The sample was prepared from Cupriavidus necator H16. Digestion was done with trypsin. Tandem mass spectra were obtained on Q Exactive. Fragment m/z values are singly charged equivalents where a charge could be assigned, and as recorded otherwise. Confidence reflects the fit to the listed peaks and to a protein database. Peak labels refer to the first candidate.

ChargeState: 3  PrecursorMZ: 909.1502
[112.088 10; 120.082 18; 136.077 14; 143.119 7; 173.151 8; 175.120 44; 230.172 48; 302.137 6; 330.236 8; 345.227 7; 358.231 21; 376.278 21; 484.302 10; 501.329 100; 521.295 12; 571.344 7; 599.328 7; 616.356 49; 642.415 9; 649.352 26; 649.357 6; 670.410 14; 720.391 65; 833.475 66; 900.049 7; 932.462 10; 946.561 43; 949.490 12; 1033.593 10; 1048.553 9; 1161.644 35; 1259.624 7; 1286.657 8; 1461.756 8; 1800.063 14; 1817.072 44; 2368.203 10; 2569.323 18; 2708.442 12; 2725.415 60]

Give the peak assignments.
112.088 is imm. R-NH3; 120.082 is imm. F; 136.077 is imm. Y; 175.120 is y1; 230.172 is whole tag; 302.137 is internal SVD; 330.236 is a1; 358.231 is b1; 484.302 is y4-NH3; 501.329 is y4; 521.295 is b2; 599.328 is y5-NH3; 616.356 is y5; 649.352 is b3; 720.391 is b4; 833.475 is b5; 932.462 is y8-NH3; 946.561 is b6; 949.490 is y8; 1033.593 is b7; 1048.553 is y9; 1161.644 is y10

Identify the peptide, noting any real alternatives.
1. [TMT6plex]-QYQALLSTESVDLVFADDGIRR (99%)